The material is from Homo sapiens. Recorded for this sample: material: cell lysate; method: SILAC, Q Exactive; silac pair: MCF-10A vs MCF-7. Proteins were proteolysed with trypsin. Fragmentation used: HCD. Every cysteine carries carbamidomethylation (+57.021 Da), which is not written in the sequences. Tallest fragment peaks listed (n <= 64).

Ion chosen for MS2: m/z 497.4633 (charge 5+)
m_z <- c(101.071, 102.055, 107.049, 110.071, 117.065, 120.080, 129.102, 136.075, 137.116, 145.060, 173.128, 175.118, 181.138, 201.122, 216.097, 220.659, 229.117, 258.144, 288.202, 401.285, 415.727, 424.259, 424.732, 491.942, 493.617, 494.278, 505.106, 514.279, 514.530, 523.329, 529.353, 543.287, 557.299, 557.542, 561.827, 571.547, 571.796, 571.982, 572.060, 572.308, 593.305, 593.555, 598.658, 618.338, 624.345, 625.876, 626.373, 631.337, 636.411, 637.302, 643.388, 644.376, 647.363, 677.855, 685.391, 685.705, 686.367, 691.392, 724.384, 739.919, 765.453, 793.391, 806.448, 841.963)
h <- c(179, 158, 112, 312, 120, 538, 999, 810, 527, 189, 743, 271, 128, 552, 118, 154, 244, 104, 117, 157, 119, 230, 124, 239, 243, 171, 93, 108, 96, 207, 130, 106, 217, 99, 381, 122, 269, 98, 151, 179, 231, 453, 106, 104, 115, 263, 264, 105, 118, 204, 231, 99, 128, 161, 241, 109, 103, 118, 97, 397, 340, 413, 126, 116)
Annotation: 175.12 [y1], 561.83 [y10^2], 625.88 [y11^2], 691.39 [y12^2], 739.92 [y13^2], 493.62 [y13^3], 841.96 [y15^2], 201.12 [b2], 258.14 [b3], 173.13 [a2], 101.07 [imm Q], 110.07 [imm H], 120.08 [imm F], 626.37 [y11^2 13C]
Possible sequences: {"ISGGN[Deamidated]DKQGFPMKQGVLTHGRVR": "55%", "ISGGNDKQ[Deamidated]GFPMKQGVLTHGRVR": "30%"}
Localization is not certain.
Source protein: Small ribosomal subunit protein eS6 (RPS6, P62753); Protein positions: 52-74; Organism: Homo sapiens; Precursor neutral mass: 2482.280 Da